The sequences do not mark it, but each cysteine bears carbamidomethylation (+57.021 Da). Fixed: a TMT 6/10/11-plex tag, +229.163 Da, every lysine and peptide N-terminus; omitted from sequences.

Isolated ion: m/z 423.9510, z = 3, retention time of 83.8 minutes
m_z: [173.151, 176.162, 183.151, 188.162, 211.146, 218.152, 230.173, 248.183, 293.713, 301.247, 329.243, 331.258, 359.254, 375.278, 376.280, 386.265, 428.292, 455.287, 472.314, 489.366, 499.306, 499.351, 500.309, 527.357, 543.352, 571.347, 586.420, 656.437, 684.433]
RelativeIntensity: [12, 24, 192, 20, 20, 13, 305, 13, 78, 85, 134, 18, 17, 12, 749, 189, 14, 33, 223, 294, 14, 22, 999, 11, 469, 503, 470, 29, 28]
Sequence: VGNALPIK
Assignment confidence: very high
Matched intensity: 96%
Cleavages seen: 7 of 7
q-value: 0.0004
Protein: Large ribosomal subunit protein uL2 (rplB, B8G1W9)
Species: Desulfitobacterium hafniense
Stretches of unproven order: none
Labelled peaks:
183.151 internal LP-CO
211.146 internal LP
230.173 tag ion
293.713 y3++
301.247 a1
329.243 b1
359.254 y1-NH3
376.280 y1
386.265 b2
472.314 a3
489.366 y2
500.309 b3
543.352 a4
571.347 b4
586.420 y3
656.437 a5
684.433 b5

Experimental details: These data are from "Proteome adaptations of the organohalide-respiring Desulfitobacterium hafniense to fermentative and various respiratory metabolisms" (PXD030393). The biological source of the sample is Desulfitobacterium hafniense DCB-2. Recorded for this sample: strain: DCB-2; material: cells; extract: OFF-Gel peptide fraction; fraction: 12. Protease for the digest: trypsin. For these measurements the instrument was Orbitrap Fusion Lumos and fragmentation was done by HCD.